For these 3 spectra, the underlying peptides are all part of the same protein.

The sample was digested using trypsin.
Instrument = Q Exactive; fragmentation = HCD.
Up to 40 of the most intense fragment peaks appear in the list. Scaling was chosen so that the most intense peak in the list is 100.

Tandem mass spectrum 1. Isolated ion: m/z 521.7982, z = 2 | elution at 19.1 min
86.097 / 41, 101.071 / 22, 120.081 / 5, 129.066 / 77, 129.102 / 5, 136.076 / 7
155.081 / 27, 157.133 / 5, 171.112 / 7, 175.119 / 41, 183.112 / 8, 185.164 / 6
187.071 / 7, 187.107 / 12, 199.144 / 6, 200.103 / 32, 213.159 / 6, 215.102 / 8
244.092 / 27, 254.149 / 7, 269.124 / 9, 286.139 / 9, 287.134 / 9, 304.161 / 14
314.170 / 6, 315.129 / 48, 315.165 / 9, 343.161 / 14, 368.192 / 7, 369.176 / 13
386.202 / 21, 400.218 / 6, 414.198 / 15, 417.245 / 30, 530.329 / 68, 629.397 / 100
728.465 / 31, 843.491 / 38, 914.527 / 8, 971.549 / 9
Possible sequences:
1. AGADVVLLER (confidence 0.99)
Annotated peaks: 86.10 = Imm-L/I; 101.07 = a2; 129.07 = b2; 175.12 = y1; 185.16 = int VL-CO; 187.07 = int AD; 187.11 = int DV-CO; 199.14 = int VV; 200.10 = b3; 213.16 = int VL; 215.10 = int DV; 244.09 = int GAD; 286.14 = int ADV; 287.13 = y2-NH3; 304.16 = y2; 314.17 = int DVV; 315.13 = b4; 343.16 = int GADV; 386.20 = a5; 400.22 = y3-NH3; 414.20 = b5; 417.25 = y3; 530.33 = y4; 629.40 = y5; 728.47 = y6; 843.49 = y7; 914.53 = y8; 971.55 = y9

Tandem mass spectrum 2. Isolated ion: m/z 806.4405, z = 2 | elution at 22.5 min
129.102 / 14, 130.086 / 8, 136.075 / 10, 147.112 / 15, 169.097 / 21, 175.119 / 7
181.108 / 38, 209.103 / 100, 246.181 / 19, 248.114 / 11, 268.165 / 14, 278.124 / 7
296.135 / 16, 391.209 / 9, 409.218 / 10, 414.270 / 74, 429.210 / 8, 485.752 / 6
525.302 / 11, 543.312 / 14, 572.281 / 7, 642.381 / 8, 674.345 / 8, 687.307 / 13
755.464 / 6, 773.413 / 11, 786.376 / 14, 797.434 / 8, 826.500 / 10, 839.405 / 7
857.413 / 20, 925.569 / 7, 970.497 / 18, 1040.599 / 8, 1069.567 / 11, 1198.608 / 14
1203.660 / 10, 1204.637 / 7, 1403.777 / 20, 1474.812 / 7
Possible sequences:
1. HASLYDVALVEPAVK (confidence 0.99)
Annotated peaks: 129.10 = y1-H2O; 130.09 = y1-NH3; 136.08 = Imm-Y; 147.11 = y1; 169.10 = int PA; 181.11 = a2; 209.10 = b2; 246.18 = y2; 268.17 = int PAV; 278.12 = b3-H2O; 296.14 = b3; 391.21 = b4-H2O; 409.22 = b4; 414.27 = y4; 429.21 = b8 2+; 485.75 = b9 2+; 525.30 = y5-H2O; 543.31 = y5; 572.28 = b5; 642.38 = y6; 687.31 = b6; 755.46 = y7; 786.38 = b7; 797.43 = precursor-H2O 2+; 826.50 = y8; 839.41 = b8-H2O; 857.41 = b8; 925.57 = y9; 970.50 = b9; 1040.60 = y10; 1069.57 = b10; 1198.61 = b11; 1203.66 = y11; 1403.78 = y13; 1474.81 = y14

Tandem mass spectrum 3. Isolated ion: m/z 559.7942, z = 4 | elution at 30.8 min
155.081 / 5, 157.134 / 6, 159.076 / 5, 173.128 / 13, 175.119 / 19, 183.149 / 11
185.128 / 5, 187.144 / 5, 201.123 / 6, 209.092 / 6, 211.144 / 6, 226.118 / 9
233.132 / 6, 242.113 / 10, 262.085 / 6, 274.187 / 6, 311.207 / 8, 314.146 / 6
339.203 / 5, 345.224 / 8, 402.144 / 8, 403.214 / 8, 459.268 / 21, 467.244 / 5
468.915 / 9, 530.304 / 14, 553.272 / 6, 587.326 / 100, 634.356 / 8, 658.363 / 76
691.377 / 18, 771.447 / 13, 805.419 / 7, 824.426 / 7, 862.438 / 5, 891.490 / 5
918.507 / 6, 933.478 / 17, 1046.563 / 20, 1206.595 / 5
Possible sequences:
1. AGPLVGHTEAIC[Carbamidomethyl]TGTLAGANAVR (confidence 0.99)
Annotated peaks: 155.08 = int GP; 157.13 = int AI-CO; 159.08 = int TG; 175.12 = y1; 183.15 = int PL-CO; 185.13 = int AI; 211.14 = int PL; 226.12 = b3; 262.09 = int C[Carbamidomethyl]T; 274.19 = y2; 311.21 = a4; 314.15 = int AGAN; 339.20 = b4; 345.22 = y3; 459.27 = y4; 467.24 = b10 2+; 530.30 = y5; 587.33 = y6; 658.36 = y7; 771.45 = y8; 862.44 = b9; 933.48 = b10; 1046.56 = b11; 1206.60 = b12

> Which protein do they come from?
FAD-dependent pyridine nucleotide-disulfide oxidoreductase (TEPIRE1_1469, F4LUX7, Tepidanaerobacter acetatoxydans).

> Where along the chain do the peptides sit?
AGADVVLLER (23-32), HASLYDVALVEPAVK (86-100), AGPLVGHTEAICTGTLAGANAVR (326-348).

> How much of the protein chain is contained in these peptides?
Covered residues: 48/427 (11%).